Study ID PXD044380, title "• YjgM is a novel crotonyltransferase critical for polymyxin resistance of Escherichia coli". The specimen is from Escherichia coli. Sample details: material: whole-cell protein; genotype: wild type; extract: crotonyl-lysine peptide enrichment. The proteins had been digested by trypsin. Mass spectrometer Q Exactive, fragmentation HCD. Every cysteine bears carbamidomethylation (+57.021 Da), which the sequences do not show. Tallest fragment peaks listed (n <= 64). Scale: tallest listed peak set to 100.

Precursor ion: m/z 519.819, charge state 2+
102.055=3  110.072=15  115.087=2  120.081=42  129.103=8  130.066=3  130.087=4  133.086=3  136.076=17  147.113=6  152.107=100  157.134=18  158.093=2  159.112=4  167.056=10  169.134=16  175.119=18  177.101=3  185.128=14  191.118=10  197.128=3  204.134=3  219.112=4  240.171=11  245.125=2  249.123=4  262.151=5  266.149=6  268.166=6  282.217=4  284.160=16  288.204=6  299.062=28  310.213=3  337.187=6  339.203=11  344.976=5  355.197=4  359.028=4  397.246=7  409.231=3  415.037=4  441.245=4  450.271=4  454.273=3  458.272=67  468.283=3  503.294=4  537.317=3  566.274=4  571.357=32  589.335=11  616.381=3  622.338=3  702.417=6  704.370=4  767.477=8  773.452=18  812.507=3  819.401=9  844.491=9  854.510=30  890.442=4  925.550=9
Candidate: LASK[Crotonyl]LPVSR (probable, 90%)
PTMs: crotonylation on K4; Share of listed intensity explained: 38%; Backbone bonds with an ion: 7 of 8; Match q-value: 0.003; Source protein: Adenylosuccinate lyase (purB, P0AB89); Location: 324-332; Termini: one end was not made by the enzyme; Order not shown by the fragments: P6-V7
Peak annotations: 157.134 a2 | 158.093 y1-17 | 175.119 y1 | 185.128 b2 | 245.125 y2-17 | 262.151 y2 | 266.149 internal PVS-18 | 284.160 internal PVS | 310.213 internal LPV | 337.187 internal ASK[Crotonyl]-18 | 355.197 internal ASK[Crotonyl] | 397.246 internal SK[Crotonyl]L | 441.245 y4-17 | 450.271 b4-18 | 454.273 y8-18^2 | 458.272 y4 | 468.283 b4 | 571.357 y5 | 767.477 y6 | 854.510 y7 | 925.550 y8